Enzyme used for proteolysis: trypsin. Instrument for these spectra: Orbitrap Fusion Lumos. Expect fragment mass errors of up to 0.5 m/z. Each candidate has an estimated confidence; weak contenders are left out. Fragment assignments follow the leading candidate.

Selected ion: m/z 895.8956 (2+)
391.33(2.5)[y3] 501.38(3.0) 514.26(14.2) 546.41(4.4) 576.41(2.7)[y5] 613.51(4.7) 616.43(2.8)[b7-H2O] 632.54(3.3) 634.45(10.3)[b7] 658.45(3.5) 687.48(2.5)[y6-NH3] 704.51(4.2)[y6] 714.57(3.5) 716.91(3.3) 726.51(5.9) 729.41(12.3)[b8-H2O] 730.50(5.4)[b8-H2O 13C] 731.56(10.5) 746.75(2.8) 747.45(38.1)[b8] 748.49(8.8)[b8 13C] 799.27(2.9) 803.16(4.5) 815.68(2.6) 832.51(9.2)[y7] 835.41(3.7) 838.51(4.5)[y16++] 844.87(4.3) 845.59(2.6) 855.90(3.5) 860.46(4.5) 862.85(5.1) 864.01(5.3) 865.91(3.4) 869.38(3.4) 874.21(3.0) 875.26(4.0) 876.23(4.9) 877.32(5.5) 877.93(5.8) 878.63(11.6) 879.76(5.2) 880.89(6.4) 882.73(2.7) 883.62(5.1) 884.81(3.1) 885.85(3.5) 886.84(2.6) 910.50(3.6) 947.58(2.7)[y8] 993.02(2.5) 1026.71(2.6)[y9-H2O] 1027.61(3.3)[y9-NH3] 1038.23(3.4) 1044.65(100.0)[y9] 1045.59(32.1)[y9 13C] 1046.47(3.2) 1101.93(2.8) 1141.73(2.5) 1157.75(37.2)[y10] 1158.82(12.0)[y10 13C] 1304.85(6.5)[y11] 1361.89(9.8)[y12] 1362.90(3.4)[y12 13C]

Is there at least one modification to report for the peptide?
Nope.

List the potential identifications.
DAGDAGFLPDQQNADEK
How sure: very high

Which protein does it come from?
MICOS complex subunit MIC60 (SELMODRAFT_446862, D8SUZ6), residues 229 to 245.

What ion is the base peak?
You are looking at y9 at m/z 1044.65, which corresponds to the last 9 residues (PDQQNADEK), charge 1+.

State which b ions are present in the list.
b7 and b8.